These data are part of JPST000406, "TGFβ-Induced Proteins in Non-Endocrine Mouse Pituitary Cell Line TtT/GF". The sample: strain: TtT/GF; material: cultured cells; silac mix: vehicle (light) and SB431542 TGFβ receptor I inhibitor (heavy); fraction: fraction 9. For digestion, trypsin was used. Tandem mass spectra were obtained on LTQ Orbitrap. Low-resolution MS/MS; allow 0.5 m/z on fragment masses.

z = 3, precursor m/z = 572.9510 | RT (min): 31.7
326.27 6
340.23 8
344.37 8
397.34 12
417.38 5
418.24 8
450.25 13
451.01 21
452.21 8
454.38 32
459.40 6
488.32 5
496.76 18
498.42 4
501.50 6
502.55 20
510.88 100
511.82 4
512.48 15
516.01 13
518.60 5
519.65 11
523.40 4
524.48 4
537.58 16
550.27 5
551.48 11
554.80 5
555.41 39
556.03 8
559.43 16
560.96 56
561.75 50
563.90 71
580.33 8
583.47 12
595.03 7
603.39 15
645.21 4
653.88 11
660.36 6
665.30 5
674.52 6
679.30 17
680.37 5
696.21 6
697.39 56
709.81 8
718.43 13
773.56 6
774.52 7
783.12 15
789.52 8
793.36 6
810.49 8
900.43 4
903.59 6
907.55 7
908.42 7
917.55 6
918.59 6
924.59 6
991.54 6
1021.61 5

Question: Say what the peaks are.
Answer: 512.48 (y4), 583.47 (y5 +A), 697.39 (y6 +N), 810.49 (y7 +L), 924.59 (y8 +N), 519.65 (y9(2+) +N), 417.38 (b4), 580.33 (b5 +Y), 340.23 (b6(2+) +V), 793.36 (b7 +N), 907.55 (b8 +N), 454.38 (b8(2+)), 510.88 (b9(2+) +L), 603.39 (b11(2+) +NA), 653.88 (b12(2+) +T), 718.43 (b13(2+) +E), 783.12 (b14(2+) +E), 679.30 (b6 or y6-18)

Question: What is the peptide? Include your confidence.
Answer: HHAAYVNNLNATEEK(+6.02)
ID confidence: near certain

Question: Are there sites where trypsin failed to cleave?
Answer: None were missed.

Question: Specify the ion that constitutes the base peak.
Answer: m/z 510.88: b9(2+), the first 9 residues (HHAAYVNNL), charge 2+.

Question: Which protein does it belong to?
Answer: Superoxide dismutase [Mn], mitochondrial (Sod2, P09671), residues 54 to 68.